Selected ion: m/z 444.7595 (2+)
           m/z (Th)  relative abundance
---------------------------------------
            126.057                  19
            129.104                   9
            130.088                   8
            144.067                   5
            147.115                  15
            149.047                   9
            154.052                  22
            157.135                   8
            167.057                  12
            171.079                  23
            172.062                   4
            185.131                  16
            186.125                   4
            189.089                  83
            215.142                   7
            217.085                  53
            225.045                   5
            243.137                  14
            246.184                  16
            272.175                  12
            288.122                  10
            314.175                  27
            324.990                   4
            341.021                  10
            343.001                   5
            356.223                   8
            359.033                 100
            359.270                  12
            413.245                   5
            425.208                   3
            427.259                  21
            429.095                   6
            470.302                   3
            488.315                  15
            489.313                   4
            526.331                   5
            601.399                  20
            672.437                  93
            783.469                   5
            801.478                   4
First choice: SEALELVK
How sure: 99%
PTMs: none
Molecular formula: C39H69N9O14
Theoretical neutral mass: 887.4964 Da
Mass error: +9.0 ppm
Matched intensity: 63%
Neutral mass: 887.504 Da
Order taken from the database: none
Matched peaks: {"y1-H2O": 129.104, "y1-NH3": 130.088, "y1": 147.115, "AL-CO internal": 157.135, "AL internal": 185.131, "a2": 189.089, "LE-CO internal": 215.142, "b2": 217.085, "LE internal": 243.137, "y2": 246.184, "b3": 288.122, "EAL internal": 314.175, "LEL internal": 356.223, "y3": 359.270, "ALEL internal": 427.259, "y4-H2O": 470.302, "y4": 488.315, "y5": 601.399, "y6": 672.437, "y7-H2O": 783.469, "y7": 801.478}

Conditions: Biological source: Homo sapiens. The fragmentation method was HCD.